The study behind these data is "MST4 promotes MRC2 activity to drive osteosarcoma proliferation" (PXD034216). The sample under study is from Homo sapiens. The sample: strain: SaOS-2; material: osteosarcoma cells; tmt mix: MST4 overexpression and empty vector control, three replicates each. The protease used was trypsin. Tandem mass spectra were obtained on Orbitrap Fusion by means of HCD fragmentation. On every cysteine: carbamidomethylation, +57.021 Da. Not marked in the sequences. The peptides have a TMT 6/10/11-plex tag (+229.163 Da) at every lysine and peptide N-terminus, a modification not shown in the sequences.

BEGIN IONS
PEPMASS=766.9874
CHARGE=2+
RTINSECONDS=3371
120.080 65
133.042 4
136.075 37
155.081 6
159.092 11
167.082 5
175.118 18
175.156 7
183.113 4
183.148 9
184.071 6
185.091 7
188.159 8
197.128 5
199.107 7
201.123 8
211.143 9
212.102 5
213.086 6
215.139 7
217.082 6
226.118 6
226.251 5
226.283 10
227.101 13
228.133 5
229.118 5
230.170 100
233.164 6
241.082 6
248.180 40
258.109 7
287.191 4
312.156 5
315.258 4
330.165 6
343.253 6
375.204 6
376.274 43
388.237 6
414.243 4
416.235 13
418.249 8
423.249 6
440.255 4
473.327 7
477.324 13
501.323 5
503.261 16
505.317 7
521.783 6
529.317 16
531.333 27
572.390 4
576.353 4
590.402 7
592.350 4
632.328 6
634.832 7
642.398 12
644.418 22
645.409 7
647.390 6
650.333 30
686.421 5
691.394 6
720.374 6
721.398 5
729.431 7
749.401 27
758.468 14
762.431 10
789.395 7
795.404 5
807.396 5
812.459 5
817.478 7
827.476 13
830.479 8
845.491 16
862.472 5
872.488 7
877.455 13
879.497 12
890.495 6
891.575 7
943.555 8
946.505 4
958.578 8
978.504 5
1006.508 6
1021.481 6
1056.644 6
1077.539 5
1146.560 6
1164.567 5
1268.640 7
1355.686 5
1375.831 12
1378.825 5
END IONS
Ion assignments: 230.17 cleaved tag | 287.19 b_1 | 376.27 y_1 | 388.24 a_2 | 416.24 b_2 | 477.32 y_2 | 501.32 a_3 | 529.32 b_3 | 572.39 y_3-18 | 590.40 y_3 | 642.40 b_4 | 729.43 b_5 | 758.47 p-17^2+ | 812.46 b_6-18 | 830.48 b_6 | 891.58 y_6 | 943.56 b_7 | 1056.64 b_8
Likeliest peptide: GELLSTLLTK (0.99)
PTMs: only the fixed ones
Molecular formula: C64[13C]8H127N13[15N]2O20
Calculated mass: 1531.9591 Da
Error: +0.8 ppm
Explained intensity: 27%
Backbone bonds with an ion: 9 of 9
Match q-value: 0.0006
Organism: Homo sapiens
Observed mass: 1531.960 Da
Order taken from the database: none